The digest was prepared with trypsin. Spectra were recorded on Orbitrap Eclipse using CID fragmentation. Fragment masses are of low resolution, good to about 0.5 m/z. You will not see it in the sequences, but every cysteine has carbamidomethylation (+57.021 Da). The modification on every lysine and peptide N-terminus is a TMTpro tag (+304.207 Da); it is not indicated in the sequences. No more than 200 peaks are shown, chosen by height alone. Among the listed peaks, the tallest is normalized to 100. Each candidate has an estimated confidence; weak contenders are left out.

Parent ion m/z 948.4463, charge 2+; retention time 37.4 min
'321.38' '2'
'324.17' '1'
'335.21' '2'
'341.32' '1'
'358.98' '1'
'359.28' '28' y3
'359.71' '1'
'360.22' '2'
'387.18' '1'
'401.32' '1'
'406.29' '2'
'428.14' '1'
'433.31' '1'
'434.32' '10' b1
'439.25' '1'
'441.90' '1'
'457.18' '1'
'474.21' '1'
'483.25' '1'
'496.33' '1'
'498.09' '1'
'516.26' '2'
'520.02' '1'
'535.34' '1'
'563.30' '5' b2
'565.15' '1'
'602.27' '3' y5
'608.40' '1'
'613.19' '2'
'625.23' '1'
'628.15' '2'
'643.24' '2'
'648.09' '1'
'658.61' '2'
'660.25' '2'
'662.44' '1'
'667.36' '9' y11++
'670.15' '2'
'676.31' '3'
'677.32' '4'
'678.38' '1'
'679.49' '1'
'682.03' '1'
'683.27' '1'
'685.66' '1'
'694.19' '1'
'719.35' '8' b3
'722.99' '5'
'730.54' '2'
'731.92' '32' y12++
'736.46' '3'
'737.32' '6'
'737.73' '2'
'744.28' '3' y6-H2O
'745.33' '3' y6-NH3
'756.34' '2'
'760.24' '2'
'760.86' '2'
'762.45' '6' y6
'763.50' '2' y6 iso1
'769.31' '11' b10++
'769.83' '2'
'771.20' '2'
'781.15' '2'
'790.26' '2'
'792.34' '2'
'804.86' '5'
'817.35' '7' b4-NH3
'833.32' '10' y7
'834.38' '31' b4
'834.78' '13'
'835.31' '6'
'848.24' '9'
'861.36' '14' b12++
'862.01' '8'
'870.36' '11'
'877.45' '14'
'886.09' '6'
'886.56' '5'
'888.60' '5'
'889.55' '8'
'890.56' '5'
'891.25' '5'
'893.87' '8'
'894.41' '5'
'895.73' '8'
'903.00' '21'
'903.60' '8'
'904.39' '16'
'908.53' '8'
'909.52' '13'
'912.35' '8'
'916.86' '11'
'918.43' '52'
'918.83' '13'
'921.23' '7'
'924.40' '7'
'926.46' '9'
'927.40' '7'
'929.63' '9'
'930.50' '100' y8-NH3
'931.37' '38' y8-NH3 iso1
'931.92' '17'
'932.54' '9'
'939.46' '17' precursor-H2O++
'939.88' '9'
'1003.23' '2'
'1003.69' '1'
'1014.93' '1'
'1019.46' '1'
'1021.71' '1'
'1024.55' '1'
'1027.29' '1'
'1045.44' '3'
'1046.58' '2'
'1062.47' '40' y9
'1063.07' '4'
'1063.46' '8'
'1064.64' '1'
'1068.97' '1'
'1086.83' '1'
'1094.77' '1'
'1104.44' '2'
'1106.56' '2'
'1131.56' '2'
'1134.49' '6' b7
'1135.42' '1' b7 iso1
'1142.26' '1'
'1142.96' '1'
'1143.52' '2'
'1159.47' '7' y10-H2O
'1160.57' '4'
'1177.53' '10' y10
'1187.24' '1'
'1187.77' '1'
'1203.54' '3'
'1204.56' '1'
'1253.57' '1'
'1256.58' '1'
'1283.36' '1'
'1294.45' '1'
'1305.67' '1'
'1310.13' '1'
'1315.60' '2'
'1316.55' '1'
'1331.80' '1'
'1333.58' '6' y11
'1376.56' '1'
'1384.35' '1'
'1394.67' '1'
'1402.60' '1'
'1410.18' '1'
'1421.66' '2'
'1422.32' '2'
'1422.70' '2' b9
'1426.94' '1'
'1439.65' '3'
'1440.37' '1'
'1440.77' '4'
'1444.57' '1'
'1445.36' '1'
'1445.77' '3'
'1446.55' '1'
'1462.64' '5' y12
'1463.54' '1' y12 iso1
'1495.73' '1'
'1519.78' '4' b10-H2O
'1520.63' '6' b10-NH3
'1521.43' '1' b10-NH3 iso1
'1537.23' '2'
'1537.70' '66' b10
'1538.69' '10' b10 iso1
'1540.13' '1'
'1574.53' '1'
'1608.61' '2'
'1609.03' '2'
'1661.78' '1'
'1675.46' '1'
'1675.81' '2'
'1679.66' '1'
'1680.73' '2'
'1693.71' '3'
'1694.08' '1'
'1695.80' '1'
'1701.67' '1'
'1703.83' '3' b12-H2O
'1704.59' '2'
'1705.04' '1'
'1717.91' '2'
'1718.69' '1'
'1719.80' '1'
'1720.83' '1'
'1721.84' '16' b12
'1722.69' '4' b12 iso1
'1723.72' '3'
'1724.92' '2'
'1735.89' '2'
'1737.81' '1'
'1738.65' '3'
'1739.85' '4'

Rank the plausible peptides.
EERDDNACQDALR
Posterior probability: 99%
Lower-ranked matches: none in contention

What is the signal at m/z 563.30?
m/z 563.30 = b2; the first 2 residues (EE), charge 1+.

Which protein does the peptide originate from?
methylmalonyl-CoA mutase (KY5_0406, A0A291Q1Q7), residues 504 to 516.